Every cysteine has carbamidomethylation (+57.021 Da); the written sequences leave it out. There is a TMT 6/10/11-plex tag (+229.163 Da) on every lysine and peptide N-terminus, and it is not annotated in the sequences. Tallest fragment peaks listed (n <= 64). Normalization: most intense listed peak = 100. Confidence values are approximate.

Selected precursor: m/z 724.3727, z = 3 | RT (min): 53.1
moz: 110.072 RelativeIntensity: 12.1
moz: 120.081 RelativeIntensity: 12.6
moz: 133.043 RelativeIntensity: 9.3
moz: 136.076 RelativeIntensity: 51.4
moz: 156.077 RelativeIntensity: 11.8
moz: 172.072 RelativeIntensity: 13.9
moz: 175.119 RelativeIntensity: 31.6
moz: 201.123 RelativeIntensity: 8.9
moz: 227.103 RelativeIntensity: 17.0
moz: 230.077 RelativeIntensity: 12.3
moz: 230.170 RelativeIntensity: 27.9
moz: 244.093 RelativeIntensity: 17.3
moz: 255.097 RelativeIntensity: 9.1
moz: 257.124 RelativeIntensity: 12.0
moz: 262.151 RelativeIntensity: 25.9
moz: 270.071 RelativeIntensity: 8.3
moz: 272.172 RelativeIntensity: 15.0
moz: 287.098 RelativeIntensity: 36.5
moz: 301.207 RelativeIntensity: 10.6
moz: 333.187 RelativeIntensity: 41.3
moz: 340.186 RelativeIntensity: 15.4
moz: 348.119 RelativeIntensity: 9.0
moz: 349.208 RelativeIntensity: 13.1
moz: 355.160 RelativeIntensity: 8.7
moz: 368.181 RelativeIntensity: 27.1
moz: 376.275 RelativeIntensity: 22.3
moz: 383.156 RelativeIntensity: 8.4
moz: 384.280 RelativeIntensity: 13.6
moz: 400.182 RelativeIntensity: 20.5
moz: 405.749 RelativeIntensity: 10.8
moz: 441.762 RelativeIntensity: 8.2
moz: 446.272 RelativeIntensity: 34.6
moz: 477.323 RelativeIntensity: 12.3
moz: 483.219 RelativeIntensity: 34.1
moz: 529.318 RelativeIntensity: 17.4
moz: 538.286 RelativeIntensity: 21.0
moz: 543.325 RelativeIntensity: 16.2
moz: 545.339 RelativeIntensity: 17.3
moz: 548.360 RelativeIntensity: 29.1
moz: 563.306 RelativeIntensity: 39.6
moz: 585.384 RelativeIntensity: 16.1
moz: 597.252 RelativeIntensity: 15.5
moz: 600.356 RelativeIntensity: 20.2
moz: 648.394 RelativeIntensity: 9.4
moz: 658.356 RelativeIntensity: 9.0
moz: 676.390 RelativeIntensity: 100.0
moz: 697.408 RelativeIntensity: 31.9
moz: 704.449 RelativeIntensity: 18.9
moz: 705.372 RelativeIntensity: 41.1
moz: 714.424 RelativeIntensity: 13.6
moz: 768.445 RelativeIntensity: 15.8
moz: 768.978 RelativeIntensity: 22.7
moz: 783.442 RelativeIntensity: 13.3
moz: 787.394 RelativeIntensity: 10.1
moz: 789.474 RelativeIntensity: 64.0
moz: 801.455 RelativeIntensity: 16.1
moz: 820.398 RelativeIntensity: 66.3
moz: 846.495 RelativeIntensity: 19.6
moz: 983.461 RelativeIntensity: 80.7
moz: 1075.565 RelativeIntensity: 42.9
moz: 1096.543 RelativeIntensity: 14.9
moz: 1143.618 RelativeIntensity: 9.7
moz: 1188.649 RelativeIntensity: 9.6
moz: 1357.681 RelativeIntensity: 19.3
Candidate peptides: {"MTTLIGNDLYDCVLASR": "99%"}
Formula: C90[13C]4H156N23[15N]O30S2
Mass error: -0.1 ppm
Intensity explained: 56%
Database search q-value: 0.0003
Measured neutral mass: 2170.096 Da
Order not shown by the fragments: M1-T3, N7-D8
Fragment assignments: 676.390 = b_4; 983.461 = y_8; 820.398 = y_7; 789.474 = b_5; 136.076 = immonium Y; 1075.565 = b_8; 333.187 = y_3; 705.372 = y_6; 563.306 = b_3; 287.098 = int. GND; 446.272 = y_4; 175.119 = y_1; 230.170 = intact tag; 262.151 = y_2; 400.182 = int. IGND; 846.495 = b_6; 545.339 = y_5; 1096.543 = y_9; 172.072 = int. GN; 230.077 = int. ND; 1188.649 = b_9; 648.394 = a_4; 133.043 = immonium C(cam)

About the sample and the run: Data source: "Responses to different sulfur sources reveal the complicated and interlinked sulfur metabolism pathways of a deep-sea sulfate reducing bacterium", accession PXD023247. Organism: Oceanidesulfovibrio marinus. Conditions of this sample: run type: fraction series; strain: CS1; material: cells. The proteins were cleaved with trypsin. Recorded with HCD fragmentation (instrument: Q Exactive Plus).